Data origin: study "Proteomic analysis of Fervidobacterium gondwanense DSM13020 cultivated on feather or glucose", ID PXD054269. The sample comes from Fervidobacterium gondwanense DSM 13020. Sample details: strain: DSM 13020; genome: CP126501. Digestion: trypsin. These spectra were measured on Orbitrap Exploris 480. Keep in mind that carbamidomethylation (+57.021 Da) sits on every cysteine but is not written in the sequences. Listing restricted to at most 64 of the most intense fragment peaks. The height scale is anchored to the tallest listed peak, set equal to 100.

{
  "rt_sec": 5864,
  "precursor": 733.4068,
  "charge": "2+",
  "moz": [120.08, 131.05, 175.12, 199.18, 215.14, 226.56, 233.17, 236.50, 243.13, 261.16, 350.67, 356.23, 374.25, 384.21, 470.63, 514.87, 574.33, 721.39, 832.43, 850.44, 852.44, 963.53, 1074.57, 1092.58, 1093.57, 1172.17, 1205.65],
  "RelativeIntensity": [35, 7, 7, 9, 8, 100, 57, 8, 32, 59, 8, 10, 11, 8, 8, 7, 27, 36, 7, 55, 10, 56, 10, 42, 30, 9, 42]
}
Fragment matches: 175.12 -> y1; 574.33 -> y6; 721.39 -> y7; 850.44 -> y8; 963.53 -> y9; 1092.58 -> y10; 1205.65 -> y11; 261.16 -> b2; 374.25 -> b3; 832.43 -> y8-H2O; 1074.57 -> y10-H2O; 356.23 -> b3-H2O; 233.17 -> a2; 215.14 -> internal-LE-CO; 243.13 -> internal-LE; 120.08 -> immonium F
Interpretation: FLLELEFGTAGLR - 0.99
PTMs: none; Molecular formula: C69H108N16O19; Error: +0.9 ppm; Share of listed intensity explained: 71%; Bond coverage: 7 of 12; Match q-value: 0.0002; Protein's organism: Fervidobacterium gondwanense; Stretches of unproven order: F1-L2, G8-L12